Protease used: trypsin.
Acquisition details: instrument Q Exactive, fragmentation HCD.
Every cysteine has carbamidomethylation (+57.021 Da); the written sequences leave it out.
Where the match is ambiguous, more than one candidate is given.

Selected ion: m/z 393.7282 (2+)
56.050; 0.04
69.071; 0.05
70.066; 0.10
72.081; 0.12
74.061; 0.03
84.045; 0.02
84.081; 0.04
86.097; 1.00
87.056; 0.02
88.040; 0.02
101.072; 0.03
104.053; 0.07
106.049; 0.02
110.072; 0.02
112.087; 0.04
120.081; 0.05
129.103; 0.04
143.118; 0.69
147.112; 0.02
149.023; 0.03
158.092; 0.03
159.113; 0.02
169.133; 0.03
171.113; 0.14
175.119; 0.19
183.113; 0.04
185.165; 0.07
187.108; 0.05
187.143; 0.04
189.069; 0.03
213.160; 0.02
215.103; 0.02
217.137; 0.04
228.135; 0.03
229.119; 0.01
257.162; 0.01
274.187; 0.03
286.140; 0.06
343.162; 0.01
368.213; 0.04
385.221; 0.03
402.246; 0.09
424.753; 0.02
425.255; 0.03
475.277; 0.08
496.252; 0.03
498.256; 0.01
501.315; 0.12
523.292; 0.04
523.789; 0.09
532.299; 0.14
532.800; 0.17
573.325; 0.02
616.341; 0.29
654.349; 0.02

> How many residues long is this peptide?
7 residues long.

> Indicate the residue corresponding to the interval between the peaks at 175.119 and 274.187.
They sit 99.068 apart, and that matches valine (V) (residue mass 99.068).

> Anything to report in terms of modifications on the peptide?
No reportable modification.

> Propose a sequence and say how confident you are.
GLDVQVR
Match confidence: 0.99

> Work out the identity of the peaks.
72.081 (immonium V), 84.045 (immonium Q-NH3), 86.097 (immonium L/I), 88.040 (immonium D), 101.072 (immonium Q), 112.087 (immonium R-NH3), 143.118 (a2), 158.092 (y1-NH3), 171.113 (b2), 175.119 (y1), 187.108 (internal DV-CO), 215.103 (internal DV), 228.135 (internal VQ), 229.119 (internal LD), 257.162 (y2-NH3), 274.187 (y2), 286.140 (b3), 343.162 (internal DVQ), 402.246 (y3), 501.315 (y4), 616.341 (y5)